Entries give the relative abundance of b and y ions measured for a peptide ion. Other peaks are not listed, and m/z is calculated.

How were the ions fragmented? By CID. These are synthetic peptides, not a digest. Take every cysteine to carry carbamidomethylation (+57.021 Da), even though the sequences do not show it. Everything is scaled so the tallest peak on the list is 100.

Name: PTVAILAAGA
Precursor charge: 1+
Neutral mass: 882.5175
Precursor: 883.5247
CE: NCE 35
│ mz │ height (%) │ label │
│ 298.176 │ 2 │ b3 │
│ 369.213 │ 6 │ b4 │
│ 482.297 │ 11 │ b5 │
│ 515.319 │ 3 │ y6 │
│ 586.356 │ 2 │ y7 │
│ 595.381 │ 20 │ b6 │
│ 666.419 │ 48 │ b7 │
│ 685.424 │ 2 │ y8 │
│ 737.456 │ 100 │ b8 │
│ 786.472 │ 1 │ y9 │
│ 794.477 │ 49 │ b9 │

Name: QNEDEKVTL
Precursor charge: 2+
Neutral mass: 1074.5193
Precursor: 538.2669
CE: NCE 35
│ mz │ height (%) │ label │
│ 233.150 │ 100 │ y2 │
│ 460.313 │ 67 │ y4 │
│ 472.720 │ 89 │ b8 2+ │
│ 474.238 │ 11 │ y8 2+ │
│ 589.356 │ 33 │ y5 │
│ 616.221 │ 22 │ b5 │
│ 704.383 │ 44 │ y6 │
│ 744.316 │ 22 │ b6 │
│ 833.425 │ 33 │ y7 │
│ 843.384 │ 44 │ b7 │

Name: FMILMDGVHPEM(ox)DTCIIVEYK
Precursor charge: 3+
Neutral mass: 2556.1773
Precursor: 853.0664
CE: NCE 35
│ mz │ height (%) │ label │
│ 279.116 │ 9 │ b2 │
│ 310.176 │ 2 │ y2 │
│ 392.200 │ 9 │ b3 │
│ 439.219 │ 2 │ y3 │
│ 505.284 │ 5 │ b4 │
│ 538.287 │ 3 │ y4 │
│ 570.784 │ 2 │ y9 2+ │
│ 636.325 │ 4 │ b5 │
│ 644.302 │ 1 │ y10 2+ │
│ 651.371 │ 4 │ y5 │
│ 708.823 │ 2 │ y11 2+ │
│ 709.319 │ 2 │ b12 2+ │
│ 751.352 │ 4 │ b6 │
│ 757.349 │ 7 │ y12 2+ │
│ 764.455 │ 3 │ y6 │
│ 766.833 │ 4 │ b13 2+ │
│ 808.373 │ 5 │ b7 │
│ 817.357 │ 6 │ b14 2+ │
│ 825.879 │ 18 │ y13 2+ │
│ 875.413 │ 2 │ y14 2+ │
│ 897.372 │ 3 │ b15 2+ │
│ 903.924 │ 18 │ y15 2+ │
│ 907.442 │ 3 │ b8 │
│ 924.486 │ 4 │ y7 │
│ 953.914 │ 4 │ b16 2+ │
│ 961.437 │ 33 │ y16 2+ │
│ 1010.456 │ 3 │ b17 2+ │
│ 1025.534 │ 2 │ y8 │
│ 1026.957 │ 80 │ y17 2+ │
│ 1044.500 │ 11 │ b9 │
│ 1059.990 │ 4 │ b18 2+ │
│ 1083.499 │ 87 │ y18 2+ │
│ 1124.511 │ 3 │ b19 2+ │
│ 1140.561 │ 100 │ y9 │
│ 1141.553 │ 31 │ b10 │
│ 1205.562 │ 6 │ y20 2+ │
│ 1513.691 │ 2 │ y12 │

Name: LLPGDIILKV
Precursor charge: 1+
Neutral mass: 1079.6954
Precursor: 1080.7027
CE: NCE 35
│ mz │ height (%) │ label │
│ 472.349 │ 6 │ y4 │
│ 496.277 │ 26 │ b5 │
│ 585.433 │ 11 │ y5 │
│ 609.361 │ 57 │ b6 │
│ 700.460 │ 2 │ y6 │
│ 722.445 │ 70 │ b7 │
│ 757.482 │ 2 │ y7 │
│ 835.529 │ 46 │ b8 │
│ 854.535 │ 100 │ y8 │
│ 963.624 │ 23 │ b9 │
│ 967.619 │ 2 │ y9 │

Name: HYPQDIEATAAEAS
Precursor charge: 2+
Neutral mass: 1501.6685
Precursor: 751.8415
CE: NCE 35
│ mz │ height (%) │ label │
│ 301.130 │ 1 │ b2 │
│ 306.130 │ 1 │ y3 │
│ 377.167 │ 2 │ y4 │
│ 448.204 │ 3 │ y5 │
│ 526.241 │ 2 │ b4 │
│ 549.251 │ 4 │ y6 │
│ 563.762 │ 4 │ b10 2+ │
│ 599.280 │ 14 │ b11 2+ │
│ 620.289 │ 4 │ y7 │
│ 641.268 │ 2 │ b5 │
│ 663.802 │ 58 │ b12 2+ │
│ 699.320 │ 100 │ b13 2+ │
│ 883.394 │ 5 │ b7 │
│ 954.432 │ 7 │ b8 │
│ 1055.479 │ 8 │ b9 │
│ 1126.516 │ 11 │ b10 │
│ 1197.553 │ 8 │ b11 │
│ 1202.554 │ 1 │ y12 │
│ 1326.596 │ 2 │ b12 │

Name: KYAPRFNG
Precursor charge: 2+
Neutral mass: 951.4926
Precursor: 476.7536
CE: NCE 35
│ mz │ height (%) │ label │
│ 247.130 │ 10 │ y4 2+ │
│ 292.166 │ 8 │ b2 │
│ 363.203 │ 8 │ b3 │
│ 412.706 │ 3 │ y7 2+ │
│ 439.238 │ 5 │ b7 2+ │
│ 460.255 │ 6 │ b4 │
│ 590.305 │ 37 │ y5 │
│ 661.342 │ 68 │ y6 │
│ 824.405 │ 100 │ y7 │

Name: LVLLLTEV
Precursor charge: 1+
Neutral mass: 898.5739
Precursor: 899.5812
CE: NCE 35
│ mz │ height (%) │ label │
│ 326.244 │ 6 │ b3 │
│ 348.177 │ 2 │ y3 │
│ 439.328 │ 24 │ b4 │
│ 461.261 │ 4 │ y4 │
│ 552.412 │ 35 │ b5 │
│ 574.345 │ 7 │ y5 │
│ 653.460 │ 28 │ b6 │
│ 687.429 │ 9 │ y6 │
│ 782.502 │ 100 │ b7 │
│ 786.497 │ 3 │ y7 │

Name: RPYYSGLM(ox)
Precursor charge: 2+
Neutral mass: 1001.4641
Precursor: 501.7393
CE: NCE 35
│ mz │ height (%) │ label │
│ 166.053 │ 34 │ y1 │
│ 254.161 │ 14 │ b2 │
│ 279.137 │ 7 │ y2 │
│ 336.159 │ 7 │ y3 │
│ 417.224 │ 8 │ b3 │
│ 419.216 │ 6 │ b7 2+ │
│ 423.191 │ 18 │ y4 │
│ 580.288 │ 18 │ b4 │
│ 586.254 │ 7 │ y5 │
│ 667.320 │ 14 │ b5 │
│ 724.341 │ 10 │ b6 │
│ 749.317 │ 9 │ y6 │
│ 837.425 │ 100 │ b7 │

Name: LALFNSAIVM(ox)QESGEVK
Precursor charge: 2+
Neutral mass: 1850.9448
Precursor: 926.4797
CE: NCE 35
│ mz │ height (%) │ label │
│ 298.213 │ 4 │ b3 │
│ 375.224 │ 4 │ y3 │
│ 432.245 │ 8 │ y4 │
│ 445.281 │ 4 │ b4 │
│ 519.277 │ 15 │ y5 │
│ 559.324 │ 6 │ b5 │
│ 646.356 │ 6 │ b6 │
│ 647.321 │ 2 │ y12 2+ │
│ 648.320 │ 13 │ y6 │
│ 704.343 │ 1 │ y13 2+ │
│ 717.393 │ 10 │ b7 │
│ 776.378 │ 19 │ y7 │
│ 777.877 │ 21 │ y14 2+ │
│ 830.477 │ 17 │ b8 │
│ 834.419 │ 14 │ y15 2+ │
│ 1022.482 │ 100 │ y9 │
│ 1076.581 │ 9 │ b10 │
│ 1135.566 │ 57 │ y10 │
│ 1204.639 │ 7 │ b11 │
│ 1206.604 │ 31 │ y11 │
│ 1293.635 │ 33 │ y12 │
│ 1333.682 │ 10 │ b12 │
│ 1407.678 │ 29 │ y13 │
│ 1420.714 │ 4 │ b13 │
│ 1477.736 │ 2 │ b14 │
│ 1554.747 │ 4 │ y14 │
│ 1606.778 │ 9 │ b15 │
│ 1667.831 │ 1 │ y15 │
│ 1705.847 │ 11 │ b16 │

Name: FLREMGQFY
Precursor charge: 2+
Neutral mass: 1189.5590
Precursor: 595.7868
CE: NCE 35
│ mz │ height (%) │ label │
│ 182.081 │ 11 │ y1 │
│ 261.160 │ 4 │ b2 │
│ 329.150 │ 37 │ y2 │
│ 417.261 │ 8 │ b3 │
│ 431.716 │ 5 │ b7 2+ │
│ 457.208 │ 2 │ y3 │
│ 465.711 │ 2 │ y7 2+ │
│ 505.250 │ 100 │ b8 2+ │
│ 514.230 │ 7 │ y4 │
│ 522.253 │ 1 │ y8 2+ │
│ 546.303 │ 7 │ b4 │
│ 645.270 │ 2 │ y5 │
│ 677.344 │ 13 │ b5 │
│ 734.365 │ 4 │ b6 │
│ 774.313 │ 3 │ y6 │
│ 862.424 │ 57 │ b7 │
│ 930.414 │ 8 │ y7 │
│ 1009.492 │ 27 │ b8 │

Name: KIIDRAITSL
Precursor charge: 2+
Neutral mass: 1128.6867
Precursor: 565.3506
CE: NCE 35
│ mz │ height (%) │ label │
│ 219.134 │ 9 │ y2 │
│ 242.186 │ 7 │ b2 │
│ 320.182 │ 16 │ y3 │
│ 355.270 │ 6 │ b3 │
│ 405.763 │ 14 │ b7 2+ │
│ 433.266 │ 5 │ y4 │
│ 456.287 │ 39 │ b8 2+ │
│ 470.297 │ 23 │ b4 │
│ 499.803 │ 55 │ b9 2+ │
│ 501.303 │ 2 │ y9 2+ │
│ 626.398 │ 7 │ b5 │
│ 660.404 │ 34 │ y6 │
│ 697.436 │ 10 │ b6 │
│ 775.431 │ 26 │ y7 │
│ 810.520 │ 61 │ b7 │
│ 888.515 │ 100 │ y8 │
│ 911.567 │ 9 │ b8 │
│ 998.599 │ 2 │ b9 │
│ 1001.599 │ 56 │ y9 │

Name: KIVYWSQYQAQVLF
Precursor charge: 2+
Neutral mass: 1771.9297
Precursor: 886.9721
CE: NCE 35
│ mz │ height (%) │ label │
│ 279.170 │ 4 │ y2 │
│ 341.255 │ 7 │ b3 │
│ 378.239 │ 2 │ y3 │
│ 504.318 │ 20 │ b4 │
│ 506.297 │ 5 │ y4 │
│ 577.334 │ 3 │ y5 │
│ 634.327 │ 5 │ b10 2+ │
│ 690.397 │ 29 │ b5 │
│ 698.356 │ 23 │ b11 2+ │
│ 705.393 │ 5 │ y6 │
│ 747.891 │ 100 │ b12 2+ │
│ 777.429 │ 5 │ b6 │
│ 804.433 │ 92 │ b13 2+ │
│ 868.456 │ 6 │ y7 │
│ 905.488 │ 6 │ b7 │
│ 996.515 │ 4 │ y8 │
│ 1068.551 │ 10 │ b8 │
│ 1083.547 │ 12 │ y9 │
│ 1196.610 │ 11 │ b9 │
│ 1267.647 │ 14 │ b10 │
│ 1269.626 │ 9 │ y10 │
│ 1395.706 │ 13 │ b11 │
│ 1432.690 │ 7 │ y11 │
│ 1494.774 │ 14 │ b12 │

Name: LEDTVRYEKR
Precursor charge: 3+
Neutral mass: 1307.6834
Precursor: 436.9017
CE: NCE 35
│ mz │ height (%) │ label │
│ 175.119 │ 2 │ y1 │
│ 216.632 │ 1 │ y3 2+ │
│ 243.134 │ 9 │ b2 │
│ 303.214 │ 4 │ y2 │
│ 358.161 │ 2 │ b3 │
│ 425.748 │ 6 │ y6 2+ │
│ 476.272 │ 5 │ y7 2+ │
│ 533.786 │ 100 │ y8 2+ │
│ 598.307 │ 22 │ y9 2+ │